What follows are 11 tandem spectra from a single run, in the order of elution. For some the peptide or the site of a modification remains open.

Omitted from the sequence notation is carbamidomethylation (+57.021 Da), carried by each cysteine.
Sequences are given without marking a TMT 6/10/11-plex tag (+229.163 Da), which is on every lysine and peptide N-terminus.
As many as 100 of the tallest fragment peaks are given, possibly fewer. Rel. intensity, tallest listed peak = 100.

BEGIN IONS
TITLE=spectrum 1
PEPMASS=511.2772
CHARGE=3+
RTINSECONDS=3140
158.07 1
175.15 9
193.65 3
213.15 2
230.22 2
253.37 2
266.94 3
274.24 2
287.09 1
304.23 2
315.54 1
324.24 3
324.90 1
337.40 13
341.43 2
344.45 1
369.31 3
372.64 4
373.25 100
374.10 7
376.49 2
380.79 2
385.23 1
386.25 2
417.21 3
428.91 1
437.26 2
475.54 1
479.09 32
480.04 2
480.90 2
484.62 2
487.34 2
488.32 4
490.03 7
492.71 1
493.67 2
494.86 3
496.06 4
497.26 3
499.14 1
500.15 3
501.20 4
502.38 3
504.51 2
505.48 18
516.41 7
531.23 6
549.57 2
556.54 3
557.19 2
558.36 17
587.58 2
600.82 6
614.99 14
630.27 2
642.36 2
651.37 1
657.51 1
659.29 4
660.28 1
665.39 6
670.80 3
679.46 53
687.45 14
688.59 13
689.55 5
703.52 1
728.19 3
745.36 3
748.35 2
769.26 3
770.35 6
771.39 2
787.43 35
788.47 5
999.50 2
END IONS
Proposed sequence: RFPDQQNIER
Reliability: 99%
Calculated monoisotopic mass: 1530.8106 Da
Precursor error: -0.5 ppm
Share of listed intensity explained: 52%
Bonds covered: 7 of 9
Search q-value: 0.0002
Protein: Trafficking protein particle complex subunit (PAPYR_1562, A0ABQ8URW5)
Position in protein: 45-54
Fragment assignments: 175.15 = y1; 304.23 = y2; 417.21 = y3; 531.23 = y4; 659.29 = y5; 787.43 = y6; 999.50 = y8; 745.36 = b4; 373.25 = b4++; 437.26 = b5++; 558.36 = b7++; 614.99 = b8++; 679.46 = b9++; 660.28 = y5 isotope; 788.47 = y6 isotope

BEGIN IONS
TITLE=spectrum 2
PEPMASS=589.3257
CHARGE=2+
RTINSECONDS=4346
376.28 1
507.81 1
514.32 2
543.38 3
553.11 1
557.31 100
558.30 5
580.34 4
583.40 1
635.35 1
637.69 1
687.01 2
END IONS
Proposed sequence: EM[+15.9949]ELAALR
Reliability: 60%
Fragment assignments: 543.38 = y5; 580.34 = precursor-H2O++

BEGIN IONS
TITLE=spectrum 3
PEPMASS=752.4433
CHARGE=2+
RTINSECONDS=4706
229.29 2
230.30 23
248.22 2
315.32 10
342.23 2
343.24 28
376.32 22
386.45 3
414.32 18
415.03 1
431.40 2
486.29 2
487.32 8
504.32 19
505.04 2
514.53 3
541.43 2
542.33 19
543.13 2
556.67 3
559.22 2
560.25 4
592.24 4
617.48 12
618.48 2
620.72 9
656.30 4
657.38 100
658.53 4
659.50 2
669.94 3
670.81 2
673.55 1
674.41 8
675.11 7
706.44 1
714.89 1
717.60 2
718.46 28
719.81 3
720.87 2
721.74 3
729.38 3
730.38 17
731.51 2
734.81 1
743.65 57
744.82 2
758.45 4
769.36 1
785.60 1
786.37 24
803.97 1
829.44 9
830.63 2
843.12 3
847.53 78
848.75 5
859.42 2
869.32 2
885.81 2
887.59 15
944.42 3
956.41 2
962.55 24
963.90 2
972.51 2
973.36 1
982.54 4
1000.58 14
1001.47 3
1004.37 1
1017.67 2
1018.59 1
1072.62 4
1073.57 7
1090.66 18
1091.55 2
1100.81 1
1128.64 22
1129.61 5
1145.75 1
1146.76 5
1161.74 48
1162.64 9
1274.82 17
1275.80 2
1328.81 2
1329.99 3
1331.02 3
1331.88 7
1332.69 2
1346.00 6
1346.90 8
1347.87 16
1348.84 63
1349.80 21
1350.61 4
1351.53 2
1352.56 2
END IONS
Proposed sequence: LAQDETLQK
Reliability: 99%
Calculated monoisotopic mass: 1502.8710 Da
Precursor error: +0.7 ppm
Share of listed intensity explained: 66%
Bonds covered: 8 of 8
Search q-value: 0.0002
Protein: 26S proteasome non-ATPase regulatory subunit 12 (PAPYR_10374, A0ABQ8U633)
Position in protein: 298-306
Fragment assignments: 376.32 = y1; 504.32 = y2; 617.48 = y3; 718.46 = y4; 847.53 = y5; 962.55 = y6; 1090.66 = y7; 1161.74 = y8; 343.24 = b1; 414.32 = b2; 542.33 = b3; 657.38 = b4; 786.37 = b5; 887.59 = b6; 1000.58 = b7; 1128.64 = b8; 486.29 = y2-H2O; 487.32 = y2-NH3; 829.44 = y5-H2O; 1072.62 = y7-H2O; 1073.57 = y7-NH3; 982.54 = b7-H2O; 315.32 = a1; 386.45 = a2; 758.45 = a5; 743.65 = precursor-H2O++; 543.13 = b3 isotope; 618.48 = y3 isotope; 658.53 = b4 isotope; 830.63 = y5-H2O isotope; 1001.47 = b7 isotope; 1091.55 = y7 isotope; 1129.61 = b8 isotope; 1162.64 = y8 isotope

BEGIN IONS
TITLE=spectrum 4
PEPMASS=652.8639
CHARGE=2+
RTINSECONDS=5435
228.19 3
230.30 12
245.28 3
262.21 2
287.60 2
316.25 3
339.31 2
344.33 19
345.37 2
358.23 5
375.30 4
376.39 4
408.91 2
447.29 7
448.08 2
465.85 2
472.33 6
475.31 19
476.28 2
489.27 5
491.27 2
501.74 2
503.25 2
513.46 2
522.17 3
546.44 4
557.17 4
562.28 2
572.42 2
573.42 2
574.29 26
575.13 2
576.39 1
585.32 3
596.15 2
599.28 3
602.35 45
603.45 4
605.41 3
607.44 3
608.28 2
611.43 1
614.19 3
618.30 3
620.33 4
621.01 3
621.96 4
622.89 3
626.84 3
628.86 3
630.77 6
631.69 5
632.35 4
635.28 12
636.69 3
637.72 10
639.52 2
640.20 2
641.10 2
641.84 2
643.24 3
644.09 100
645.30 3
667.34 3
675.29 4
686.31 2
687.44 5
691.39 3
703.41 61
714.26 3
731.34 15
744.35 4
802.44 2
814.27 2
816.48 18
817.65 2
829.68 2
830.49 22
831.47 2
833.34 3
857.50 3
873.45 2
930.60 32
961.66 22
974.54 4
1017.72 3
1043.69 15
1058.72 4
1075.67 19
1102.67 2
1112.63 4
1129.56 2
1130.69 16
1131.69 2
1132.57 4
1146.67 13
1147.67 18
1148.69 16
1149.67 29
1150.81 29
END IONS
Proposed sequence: NMVELNLSR
Reliability: 99%
Calculated monoisotopic mass: 1303.7121 Da
Precursor error: +0.9 ppm
Share of listed intensity explained: 58%
Bonds covered: 8 of 8
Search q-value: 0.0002
Fragment assignments: 262.21 = y2; 375.30 = y3; 489.27 = y4; 602.35 = y5; 731.34 = y6; 830.49 = y7; 961.66 = y8; 344.33 = b1; 475.31 = b2; 574.29 = b3; 703.41 = b4; 816.48 = b5; 930.60 = b6; 1043.69 = b7; 1130.69 = b8; 358.23 = y3-NH3; 585.32 = y5-NH3; 1112.63 = b8-H2O; 316.25 = a1; 447.29 = a2; 546.44 = a3; 644.09 = precursor-H2O++; 476.28 = b2 isotope; 575.13 = b3 isotope; 603.45 = y5 isotope; 817.65 = b5 isotope; 831.47 = y7 isotope; 1131.69 = b8 isotope

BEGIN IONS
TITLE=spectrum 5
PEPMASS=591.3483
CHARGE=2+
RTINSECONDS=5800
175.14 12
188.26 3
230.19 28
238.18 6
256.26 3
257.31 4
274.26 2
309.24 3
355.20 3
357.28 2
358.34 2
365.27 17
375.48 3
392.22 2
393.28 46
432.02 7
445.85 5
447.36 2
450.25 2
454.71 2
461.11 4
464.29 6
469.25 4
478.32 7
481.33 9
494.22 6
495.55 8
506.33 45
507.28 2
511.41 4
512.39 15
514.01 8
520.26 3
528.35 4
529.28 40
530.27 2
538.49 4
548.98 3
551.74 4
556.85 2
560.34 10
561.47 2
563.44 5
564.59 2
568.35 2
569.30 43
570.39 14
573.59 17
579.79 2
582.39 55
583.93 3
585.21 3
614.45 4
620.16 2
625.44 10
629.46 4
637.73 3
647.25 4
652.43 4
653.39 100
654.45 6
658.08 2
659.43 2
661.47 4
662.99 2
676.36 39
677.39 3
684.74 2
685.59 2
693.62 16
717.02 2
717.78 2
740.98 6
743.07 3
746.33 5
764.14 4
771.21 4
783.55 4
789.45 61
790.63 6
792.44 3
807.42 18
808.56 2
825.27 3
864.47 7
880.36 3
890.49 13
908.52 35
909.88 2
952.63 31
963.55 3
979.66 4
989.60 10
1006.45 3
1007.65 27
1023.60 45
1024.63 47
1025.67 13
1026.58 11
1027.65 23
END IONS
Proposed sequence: YLFPGTVR
Reliability: 99%
Calculated monoisotopic mass: 1180.6807 Da
Precursor error: +1.1 ppm
Share of listed intensity explained: 51%
Bonds covered: 6 of 7
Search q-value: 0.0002
Protein: O-Glycosyl hydrolase family 30 (PAPYR_7898, A0ABQ8UEG7)
Position in protein: 400-407
Fragment assignments: 175.14 = y1; 274.26 = y2; 529.28 = y5; 676.36 = y6; 789.45 = y7; 393.28 = b1; 506.33 = b2; 653.39 = b3; 807.42 = b5; 908.52 = b6; 1007.65 = b7; 357.28 = y3-H2O; 511.41 = y5-H2O; 890.49 = b6-H2O; 989.60 = b7-H2O; 365.27 = a1; 478.32 = a2; 625.44 = a3; 582.39 = precursor-H2O++; 507.28 = b2 isotope; 530.27 = y5 isotope; 654.45 = b3 isotope; 677.39 = y6 isotope; 790.63 = y7 isotope; 808.56 = b5 isotope

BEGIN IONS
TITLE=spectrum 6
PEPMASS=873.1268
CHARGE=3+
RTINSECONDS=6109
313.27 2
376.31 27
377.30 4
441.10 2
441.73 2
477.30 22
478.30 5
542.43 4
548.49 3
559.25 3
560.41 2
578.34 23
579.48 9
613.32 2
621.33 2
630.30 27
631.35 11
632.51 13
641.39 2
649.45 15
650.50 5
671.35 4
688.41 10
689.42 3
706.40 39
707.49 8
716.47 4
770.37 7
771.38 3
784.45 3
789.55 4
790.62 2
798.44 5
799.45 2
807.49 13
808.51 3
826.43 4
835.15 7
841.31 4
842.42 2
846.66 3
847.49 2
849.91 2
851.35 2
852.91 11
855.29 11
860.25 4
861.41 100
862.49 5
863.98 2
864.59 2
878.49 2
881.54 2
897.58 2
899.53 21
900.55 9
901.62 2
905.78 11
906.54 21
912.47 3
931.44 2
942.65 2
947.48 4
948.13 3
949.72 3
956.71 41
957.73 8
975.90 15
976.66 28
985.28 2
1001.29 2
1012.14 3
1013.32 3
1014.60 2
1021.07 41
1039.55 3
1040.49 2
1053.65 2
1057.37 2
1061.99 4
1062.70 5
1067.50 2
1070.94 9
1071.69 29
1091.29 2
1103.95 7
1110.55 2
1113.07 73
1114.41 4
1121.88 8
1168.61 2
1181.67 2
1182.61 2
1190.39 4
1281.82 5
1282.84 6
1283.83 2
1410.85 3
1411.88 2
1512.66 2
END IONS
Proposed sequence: EEAAPATPATIEEEAATGATTK
Reliability: 99%
Calculated monoisotopic mass: 2616.3536 Da
Precursor error: +1.9 ppm
Share of listed intensity explained: 55%
Bonds covered: 14 of 21
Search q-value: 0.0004
Protein: RNase Bm2 (PAPYR_10082, A0ABQ8U9M7)
Position in protein: 15-36
Fragment assignments: 376.31 = y1; 477.30 = y2; 578.34 = y3; 649.45 = y4; 706.40 = y5; 807.49 = y6; 559.25 = b3; 630.30 = b4; 798.44 = b6; 899.53 = b7; 1067.50 = b9; 1168.61 = b10; 1281.82 = b11; 641.39 = b11++; 1410.85 = b12; 905.78 = b16++; 956.71 = b17++; 1070.94 = b20++; 688.41 = y5-H2O; 789.55 = y6-H2O; 931.44 = y8-H2O; 632.51 = b11-H2O++; 861.41 = b15-H2O++; 947.48 = b17-H2O++; 975.90 = b18-H2O++; 1061.99 = b20-H2O++; 1039.55 = a9; 377.30 = y1 isotope; 478.30 = y2 isotope; 579.48 = y3 isotope; 650.50 = y4 isotope; 707.49 = y5 isotope; 790.62 = y6-H2O isotope; 799.45 = b6 isotope; 808.51 = y6 isotope; 900.55 = b7 isotope; 1411.88 = b12 isotope

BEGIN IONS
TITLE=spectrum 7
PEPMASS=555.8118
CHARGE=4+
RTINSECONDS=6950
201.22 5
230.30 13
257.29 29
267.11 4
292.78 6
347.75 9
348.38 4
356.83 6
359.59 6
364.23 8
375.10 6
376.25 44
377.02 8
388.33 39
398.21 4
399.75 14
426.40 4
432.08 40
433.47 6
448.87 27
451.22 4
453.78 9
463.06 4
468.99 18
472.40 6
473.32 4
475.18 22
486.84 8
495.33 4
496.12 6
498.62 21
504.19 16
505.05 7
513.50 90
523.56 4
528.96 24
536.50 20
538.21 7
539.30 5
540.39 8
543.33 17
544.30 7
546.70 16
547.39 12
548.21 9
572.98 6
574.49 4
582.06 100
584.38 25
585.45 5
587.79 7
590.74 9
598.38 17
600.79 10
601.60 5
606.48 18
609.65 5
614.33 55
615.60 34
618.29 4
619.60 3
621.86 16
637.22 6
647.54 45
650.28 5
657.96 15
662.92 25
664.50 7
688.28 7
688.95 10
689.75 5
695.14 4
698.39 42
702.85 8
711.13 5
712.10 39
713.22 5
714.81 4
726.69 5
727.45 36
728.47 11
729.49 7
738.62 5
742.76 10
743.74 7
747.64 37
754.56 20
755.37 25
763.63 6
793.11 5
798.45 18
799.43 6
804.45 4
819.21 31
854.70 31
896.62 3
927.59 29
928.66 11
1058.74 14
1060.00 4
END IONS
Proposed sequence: LEAALAEMHEAIQAHK
Reliability: 99%
Calculated monoisotopic mass: 2219.2138 Da
Precursor error: +1.9 ppm
Share of listed intensity explained: 63%
Bonds covered: 14 of 15
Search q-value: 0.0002
Protein: Cilia- and flagella-associated protein 44 (PAPYR_294, A0ABQ8UVC0)
Position in protein: 2019-2034
Fragment assignments: 376.25 = y1; 257.29 = y2++; 584.38 = y3; 896.62 = y6; 448.87 = y6++; 582.06 = y8++; 388.33 = y8+++; 647.54 = y9++; 432.08 = y9+++; 712.10 = y10++; 475.18 = y10+++; 747.64 = y11++; 498.62 = y11+++; 536.50 = y12+++; 472.40 = b2; 543.33 = b3; 614.33 = b4; 727.45 = b5; 798.45 = b6; 927.59 = b7; 598.38 = b9++; 662.92 = b10++; 698.39 = b11++; 755.37 = b12++; 819.21 = b13++; 854.70 = b14++; 495.33 = y2-H2O; 513.50 = y2 or y7++; 544.30 = b3 isotope; 585.45 = y3 isotope; 728.47 = b5 isotope; 799.43 = b6 isotope; 928.66 = b7 isotope

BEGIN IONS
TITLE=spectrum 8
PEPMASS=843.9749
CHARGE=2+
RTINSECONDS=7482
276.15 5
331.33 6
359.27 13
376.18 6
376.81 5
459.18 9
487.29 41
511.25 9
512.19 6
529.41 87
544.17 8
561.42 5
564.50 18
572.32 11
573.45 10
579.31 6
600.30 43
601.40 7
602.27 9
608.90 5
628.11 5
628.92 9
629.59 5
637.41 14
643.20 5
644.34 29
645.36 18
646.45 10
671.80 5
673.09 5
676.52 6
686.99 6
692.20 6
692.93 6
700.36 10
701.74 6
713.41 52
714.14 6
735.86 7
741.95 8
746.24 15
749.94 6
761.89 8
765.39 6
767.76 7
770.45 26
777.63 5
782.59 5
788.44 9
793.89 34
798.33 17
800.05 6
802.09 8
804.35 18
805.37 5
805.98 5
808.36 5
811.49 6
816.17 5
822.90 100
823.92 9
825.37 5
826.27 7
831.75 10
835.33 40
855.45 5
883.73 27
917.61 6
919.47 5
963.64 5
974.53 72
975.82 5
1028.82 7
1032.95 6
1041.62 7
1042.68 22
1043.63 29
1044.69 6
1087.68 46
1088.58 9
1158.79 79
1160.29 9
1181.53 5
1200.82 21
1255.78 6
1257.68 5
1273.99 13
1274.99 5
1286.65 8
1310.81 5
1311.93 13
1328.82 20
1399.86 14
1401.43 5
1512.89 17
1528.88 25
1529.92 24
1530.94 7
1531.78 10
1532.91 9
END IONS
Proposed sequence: EQILGLCDQLLR
Reliability: 99%
Calculated monoisotopic mass: 1685.9337 Da
Precursor error: +0.9 ppm
Share of listed intensity explained: 52%
Bonds covered: 11 of 11
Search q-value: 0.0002
Protein: Cation channel family protein (PAPYR_841, A0ABQ8UZM6)
Position in protein: 1379-1390
Fragment assignments: 529.41 = y4; 644.34 = y5; 804.35 = y6; 917.61 = y7; 974.53 = y8; 1087.68 = y9; 1200.82 = y10; 1328.82 = y11; 359.27 = b1; 487.29 = b2; 600.30 = b3; 713.41 = b4; 770.45 = b5; 883.73 = b6; 1043.63 = b7; 1158.79 = b8; 1286.65 = b9; 1399.86 = b10; 1512.89 = b11; 511.25 = y4-H2O; 1310.81 = y11-H2O; 331.33 = a1; 572.32 = a3; 459.18 = a2 or y7++; 835.33 = precursor-H2O++; 601.40 = b3 isotope; 805.37 = y6 isotope; 1044.69 = b7 isotope; 1088.58 = y9 isotope

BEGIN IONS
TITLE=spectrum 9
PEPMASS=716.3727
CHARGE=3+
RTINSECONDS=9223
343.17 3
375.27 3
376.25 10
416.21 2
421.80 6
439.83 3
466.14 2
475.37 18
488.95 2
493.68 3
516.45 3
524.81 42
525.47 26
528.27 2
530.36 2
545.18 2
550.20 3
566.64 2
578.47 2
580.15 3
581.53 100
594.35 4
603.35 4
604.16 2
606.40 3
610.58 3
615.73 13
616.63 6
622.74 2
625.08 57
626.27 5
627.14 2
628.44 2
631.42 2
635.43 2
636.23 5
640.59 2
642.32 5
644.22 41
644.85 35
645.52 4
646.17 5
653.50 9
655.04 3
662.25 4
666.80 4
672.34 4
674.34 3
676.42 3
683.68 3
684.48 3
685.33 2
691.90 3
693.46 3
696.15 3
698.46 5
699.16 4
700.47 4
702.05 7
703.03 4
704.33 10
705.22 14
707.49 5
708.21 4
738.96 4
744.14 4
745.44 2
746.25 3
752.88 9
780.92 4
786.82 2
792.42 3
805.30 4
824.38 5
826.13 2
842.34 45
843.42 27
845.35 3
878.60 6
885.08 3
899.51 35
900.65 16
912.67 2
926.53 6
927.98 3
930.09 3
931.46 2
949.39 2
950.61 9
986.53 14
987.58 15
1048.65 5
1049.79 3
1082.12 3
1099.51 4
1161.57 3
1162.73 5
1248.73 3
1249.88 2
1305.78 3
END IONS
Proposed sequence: FMGALEAVLSGPTPGDEAR
Reliability: 99%
Calculated monoisotopic mass: 2146.0931 Da
Precursor error: +1.5 ppm
Share of listed intensity explained: 55%
Bonds covered: 9 of 18
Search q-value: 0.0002
Protein: ZZ-type domain-containing protein (PAPYR_3114, A0ABQ8UMU1)
Position in protein: 688-706
Fragment assignments: 375.27 = y3; 644.22 = y6; 745.44 = y7; 842.34 = y8; 899.51 = y9; 986.53 = y10; 1099.51 = y11; 878.60 = b6; 475.37 = b7++; 1048.65 = b8; 524.81 = b8++; 581.53 = b9++; 1248.73 = b10; 625.08 = b10++; 1305.78 = b11; 653.50 = b11++; 752.88 = b13++; 843.42 = y8 isotope; 900.65 = y9 isotope; 1049.79 = b8 isotope; 1249.88 = b10 isotope

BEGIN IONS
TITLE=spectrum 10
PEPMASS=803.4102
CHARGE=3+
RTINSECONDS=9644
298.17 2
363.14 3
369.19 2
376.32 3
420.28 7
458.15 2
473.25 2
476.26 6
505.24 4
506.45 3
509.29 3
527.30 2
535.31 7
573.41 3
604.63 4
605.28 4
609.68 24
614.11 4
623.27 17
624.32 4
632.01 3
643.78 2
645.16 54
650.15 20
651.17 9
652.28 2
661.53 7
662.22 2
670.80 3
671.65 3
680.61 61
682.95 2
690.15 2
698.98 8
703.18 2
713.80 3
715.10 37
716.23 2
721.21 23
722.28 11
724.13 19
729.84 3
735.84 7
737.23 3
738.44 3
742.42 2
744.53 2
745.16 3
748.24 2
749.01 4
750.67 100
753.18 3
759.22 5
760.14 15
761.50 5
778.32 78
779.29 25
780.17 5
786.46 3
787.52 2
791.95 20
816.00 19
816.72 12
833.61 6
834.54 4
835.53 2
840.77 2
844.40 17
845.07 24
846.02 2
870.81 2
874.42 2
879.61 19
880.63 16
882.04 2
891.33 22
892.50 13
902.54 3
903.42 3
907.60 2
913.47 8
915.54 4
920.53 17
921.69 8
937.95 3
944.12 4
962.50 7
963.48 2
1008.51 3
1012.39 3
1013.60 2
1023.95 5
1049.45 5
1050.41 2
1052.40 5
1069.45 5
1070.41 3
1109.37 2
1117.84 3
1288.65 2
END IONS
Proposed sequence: FVFPLSPEAAASALGADDGGMR
Reliability: 99%
Calculated monoisotopic mass: 2407.2045 Da
Precursor error: +1.8 ppm
Share of listed intensity explained: 59%
Bonds covered: 12 of 21
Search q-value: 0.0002
Protein: Uncharacterized protein (PAPYR_9221, A0ABQ8U8V7)
Position in protein: 356-377
Fragment assignments: 363.14 = y3; 650.15 = y6; 721.21 = y7; 778.32 = y8; 891.33 = y9; 1049.45 = y11; 845.07 = y18++; 476.26 = b2; 623.27 = b3; 920.53 = b6; 1288.65 = b10; 680.61 = b11++; 724.13 = b12++; 816.00 = b14++; 844.40 = b15++; 703.18 = y7-H2O; 760.14 = y8-H2O; 605.28 = b3-H2O; 715.10 = b12-H2O++; 750.67 = b13-H2O++; 624.32 = b3 isotope; 651.17 = y6 isotope; 722.28 = y7 isotope; 779.29 = y8 isotope; 921.69 = b6 isotope; 1050.41 = y11 isotope

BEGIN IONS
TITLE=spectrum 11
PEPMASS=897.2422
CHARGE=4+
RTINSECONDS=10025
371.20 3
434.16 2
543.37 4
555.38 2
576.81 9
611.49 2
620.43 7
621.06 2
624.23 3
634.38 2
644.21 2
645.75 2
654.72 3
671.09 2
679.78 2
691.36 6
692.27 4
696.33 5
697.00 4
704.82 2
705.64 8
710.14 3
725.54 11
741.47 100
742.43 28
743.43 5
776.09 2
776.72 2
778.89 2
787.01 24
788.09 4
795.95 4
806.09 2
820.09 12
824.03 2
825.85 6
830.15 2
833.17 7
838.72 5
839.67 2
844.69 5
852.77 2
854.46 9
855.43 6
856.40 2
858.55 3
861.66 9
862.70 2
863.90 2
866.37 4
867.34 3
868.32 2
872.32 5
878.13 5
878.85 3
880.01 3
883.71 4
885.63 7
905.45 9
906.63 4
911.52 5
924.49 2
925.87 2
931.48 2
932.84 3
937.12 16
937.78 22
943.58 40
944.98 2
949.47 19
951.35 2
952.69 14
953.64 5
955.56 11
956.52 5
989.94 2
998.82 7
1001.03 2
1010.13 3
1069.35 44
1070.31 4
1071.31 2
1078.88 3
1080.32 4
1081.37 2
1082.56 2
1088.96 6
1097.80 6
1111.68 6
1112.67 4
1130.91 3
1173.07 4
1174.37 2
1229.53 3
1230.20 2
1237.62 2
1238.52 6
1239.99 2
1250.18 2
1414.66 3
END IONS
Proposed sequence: IVIDPVSQASSTYMSLNTGPAIGVTIPTPSALR
Reliability: 99%
Calculated monoisotopic mass: 3584.9327 Da
Precursor error: +2.0 ppm
Share of listed intensity explained: 41%
Bonds covered: 13 of 32
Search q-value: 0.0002
Protein: Uncharacterized protein (PAPYR_8355, A0ABQ8UFD2)
Position in protein: 240-272
Fragment assignments: 543.37 = y5; 741.47 = y7; 854.46 = y8; 955.56 = y9; 1111.68 = y11; 725.54 = y15++; 776.09 = y16++; 833.17 = y17++; 1080.32 = y21++; 1174.37 = y23++; 555.38 = b3; 576.81 = b9++; 861.66 = b14++; 1069.35 = b18++; 952.69 = b16-H2O++; 742.43 = y7 isotope; 956.52 = y9 isotope; 1112.67 = y11 isotope

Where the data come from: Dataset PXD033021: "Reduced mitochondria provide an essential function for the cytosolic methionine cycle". Taxonomy: Paratrimastix pyriformis. Recorded for this sample: material: cells; tmt channels: differential centrifugation subcellular fractions (LOPIT). Protease: trypsin. How were the spectra acquired? On Orbitrap Fusion, using CID. Fragment tolerance: 0.5 m/z.